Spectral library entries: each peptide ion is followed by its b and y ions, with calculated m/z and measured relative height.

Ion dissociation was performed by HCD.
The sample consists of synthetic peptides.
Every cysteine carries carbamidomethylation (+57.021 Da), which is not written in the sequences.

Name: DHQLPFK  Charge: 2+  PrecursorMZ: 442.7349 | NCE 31
147.113 99 y1
247.622 2 b4^2
253.093 100 b2
294.181 29 y2
296.148 2 b5^2
381.152 58 b3
385.221 32 y6^2
391.234 66 y3
494.236 62 b4
504.318 18 y4
591.289 9 b5
632.377 16 y5
738.357 8 b6
769.436 2 y6

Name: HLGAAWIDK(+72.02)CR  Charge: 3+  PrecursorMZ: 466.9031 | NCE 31
154.589 3 b3^2
175.119 66 y1
251.150 23 b2
375.208 10 b7^2
379.209 11 b4
432.722 25 b8^2
450.246 100 b5
510.750 11 y7^2
574.779 24 y9^2
636.325 60 b6
650.293 3 y4
749.409 16 b7
763.377 13 y5

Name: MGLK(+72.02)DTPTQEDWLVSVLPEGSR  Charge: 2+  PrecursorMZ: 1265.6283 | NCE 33
175.119 11 y1
189.069 7 b2
302.153 5 b3
319.172 18 y3
448.215 3 y4
502.269 9 b4
545.268 100 y5
617.296 9 b5
658.352 48 y6
718.344 6 b6
757.420 11 y7
844.452 65 y8
943.521 35 y9
1044.503 2 b9
1056.605 18 y10
1173.546 2 b10
1242.684 23 y11
1288.573 3 b11
1357.711 15 y12
1486.754 12 y13
1614.812 6 y14
1715.860 2 y15
1812.913 36 y16
1913.960 7 y17

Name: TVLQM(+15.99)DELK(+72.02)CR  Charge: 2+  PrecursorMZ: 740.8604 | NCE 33
175.119 66 y1
201.123 100 b2
314.207 16 b3
442.266 5 b4
704.328 4 b6

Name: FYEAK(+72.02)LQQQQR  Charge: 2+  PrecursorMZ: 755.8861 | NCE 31
175.119 42 y1
303.178 22 y2
311.139 81 b2
431.236 34 y3
440.182 33 b3
500.780 3 y7^2
511.219 24 b4
559.295 56 y4
682.352 1 y10^2
687.353 76 y5
711.335 6 b5
800.437 100 y6
824.419 5 b6
952.477 4 b7
1000.553 46 y7
1071.591 70 y8
1080.536 3 b8
1200.633 56 y9
1208.595 2 b9
1336.653 1 b10
1363.696 4 y10

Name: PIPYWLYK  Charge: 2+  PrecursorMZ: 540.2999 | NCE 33
147.113 8 y1
211.144 26 b2
310.176 19 y2
423.260 19 y3
435.231 19 y6^2
609.340 27 y4
657.340 1 b5
772.403 16 y5
869.456 100 y6
982.540 3 y7